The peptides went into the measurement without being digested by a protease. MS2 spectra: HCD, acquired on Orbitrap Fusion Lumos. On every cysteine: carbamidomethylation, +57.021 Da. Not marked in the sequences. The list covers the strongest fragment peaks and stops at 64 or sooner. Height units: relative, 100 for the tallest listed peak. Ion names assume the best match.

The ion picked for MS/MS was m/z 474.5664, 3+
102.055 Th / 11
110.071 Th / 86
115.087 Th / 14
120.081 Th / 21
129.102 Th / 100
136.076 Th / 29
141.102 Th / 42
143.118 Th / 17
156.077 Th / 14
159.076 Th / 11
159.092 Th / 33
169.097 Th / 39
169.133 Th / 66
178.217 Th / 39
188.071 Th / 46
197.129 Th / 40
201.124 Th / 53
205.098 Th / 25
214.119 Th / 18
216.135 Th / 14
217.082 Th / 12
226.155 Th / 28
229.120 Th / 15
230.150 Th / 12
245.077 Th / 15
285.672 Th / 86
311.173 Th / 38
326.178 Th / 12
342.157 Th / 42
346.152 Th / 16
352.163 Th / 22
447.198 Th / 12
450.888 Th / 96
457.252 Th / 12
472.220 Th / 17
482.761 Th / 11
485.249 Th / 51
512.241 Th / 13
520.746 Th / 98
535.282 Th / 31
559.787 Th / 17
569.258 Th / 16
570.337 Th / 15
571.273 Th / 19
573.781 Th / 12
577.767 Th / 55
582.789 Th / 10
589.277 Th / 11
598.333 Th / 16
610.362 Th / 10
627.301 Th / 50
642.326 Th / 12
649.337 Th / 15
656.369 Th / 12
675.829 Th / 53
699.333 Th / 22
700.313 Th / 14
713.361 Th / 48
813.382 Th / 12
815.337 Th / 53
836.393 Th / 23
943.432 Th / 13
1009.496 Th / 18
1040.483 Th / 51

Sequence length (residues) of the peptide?
It has 12 residues.

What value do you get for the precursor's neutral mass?
1420.677 Da, calculated as (m/z − 1.00728) × 3.

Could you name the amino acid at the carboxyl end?
W, that is, tryptophan.

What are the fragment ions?
E immonium at 102.055, H immonium at 110.071, a2 at 141.102, W immonium at 159.092, b2 at 169.097, y1 at 205.098, int. PVN at 311.173, y2 at 342.157, y11^3 at 450.888, y7^2 at 472.220, y8^2 at 520.746, y9-NH3^2 at 569.258, int. PKDET at 571.273, y9^2 at 577.767, y10^2 at 627.301, y11^2 at 675.829, int. PKDETQ at 699.333, y5 at 700.313, y6 at 815.337, y7 at 943.432, y8 at 1040.483

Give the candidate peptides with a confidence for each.
APVNPKDETQHW (confidence 0.99)